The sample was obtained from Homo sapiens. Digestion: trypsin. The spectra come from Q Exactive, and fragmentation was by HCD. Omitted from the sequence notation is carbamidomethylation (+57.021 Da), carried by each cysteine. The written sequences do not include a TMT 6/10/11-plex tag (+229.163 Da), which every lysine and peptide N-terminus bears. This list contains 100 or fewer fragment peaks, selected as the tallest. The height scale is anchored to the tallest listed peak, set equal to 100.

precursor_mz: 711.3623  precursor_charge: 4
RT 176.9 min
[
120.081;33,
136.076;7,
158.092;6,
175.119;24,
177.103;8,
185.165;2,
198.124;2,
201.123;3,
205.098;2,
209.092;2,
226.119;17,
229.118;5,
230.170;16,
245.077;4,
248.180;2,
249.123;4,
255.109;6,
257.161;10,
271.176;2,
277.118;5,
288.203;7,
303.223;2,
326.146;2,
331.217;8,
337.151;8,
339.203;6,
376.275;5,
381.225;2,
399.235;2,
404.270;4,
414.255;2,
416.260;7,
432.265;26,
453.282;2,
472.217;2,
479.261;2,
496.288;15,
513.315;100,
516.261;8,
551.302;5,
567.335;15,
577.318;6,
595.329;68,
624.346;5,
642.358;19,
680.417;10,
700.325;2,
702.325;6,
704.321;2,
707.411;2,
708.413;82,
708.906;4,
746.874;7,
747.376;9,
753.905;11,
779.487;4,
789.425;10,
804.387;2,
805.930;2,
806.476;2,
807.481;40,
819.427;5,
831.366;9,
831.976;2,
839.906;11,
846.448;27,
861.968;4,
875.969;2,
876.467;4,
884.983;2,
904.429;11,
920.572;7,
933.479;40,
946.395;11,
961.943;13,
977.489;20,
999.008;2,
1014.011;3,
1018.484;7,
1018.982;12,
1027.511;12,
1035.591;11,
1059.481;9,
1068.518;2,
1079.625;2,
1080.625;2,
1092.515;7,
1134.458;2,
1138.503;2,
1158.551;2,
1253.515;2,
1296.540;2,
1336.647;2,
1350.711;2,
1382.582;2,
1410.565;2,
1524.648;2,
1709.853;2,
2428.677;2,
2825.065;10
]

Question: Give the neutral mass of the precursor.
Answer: Result 2841.420 Da; calc: (m/z − 1.00728) × 4.

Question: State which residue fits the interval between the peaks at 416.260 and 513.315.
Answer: It works out to 97.055, which fits proline (P) (residue mass 97.053).

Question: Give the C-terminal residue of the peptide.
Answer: Arginine, i.e. R.

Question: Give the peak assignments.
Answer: imm(F) (120.081) | imm(Y) (136.076) | y1-NH3 (158.092) | y1 (175.119) | internal-GF-CO (177.103) | internal-PQ-CO (198.124) | internal-LD-CO (201.123) | internal-GF (205.098) | internal-PQ (226.119) | internal-LD (229.118) | intact tag (230.170) | internal-DE (245.077) | internal-FE-CO (249.123) | y4++ (257.161) | y2-NH3 (271.176) | internal-FE (277.118) | y2 (288.203) | a1 (303.223) | b1 (331.217) | internal-PQI (339.203) | y3-NH3 (399.235) | a2 (404.270) | b2-H2O (414.255) | y3 (416.260) | b2 (432.265) | internal-EADR (472.217) | y4-NH3 (496.288) | y4 (513.315) | internal-DRML (516.261) | a3 (567.335) | b3-H2O (577.318) | b3 (595.329) | y5-H2O (624.346) | y5 (642.358) | a4 (680.417) | b4 (708.413) | y12++ (746.874) | y12++ 13C (747.376) | b11++ (753.905) | a5 (779.487) | y6 (789.425) | y13++ (804.387) | b5 (807.481) | b12++ (819.427) | y14++ (839.906) | y7 (846.448) | b13++ (875.969) | b13++ 13C (876.467) | y15++ (904.429) | b6 (920.572) | b14++ (933.479) | y16++ (961.943) | y8 (977.489) | b15++ (999.008) | y17++ (1018.484) | y17++ 13C (1018.982) | b16++ (1027.511) | b7 (1035.591) | y9 (1092.515) | y11 (1336.647) | b10 (1350.711)

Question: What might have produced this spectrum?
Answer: TTYLVLDEADRMLDMGFEPQIR (99%)

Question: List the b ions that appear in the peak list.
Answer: b1, b2, b3, b4, b5, b6, b7, b10, b11, b12, b13, b14, b15 and b16.

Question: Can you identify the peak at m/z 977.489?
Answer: At m/z 977.489: y8, corresponding to the last 8 residues (MGFEPQIR), charge 1+.

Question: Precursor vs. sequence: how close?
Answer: Calculated m/z 711.3634 implies an error of -1.5 ppm.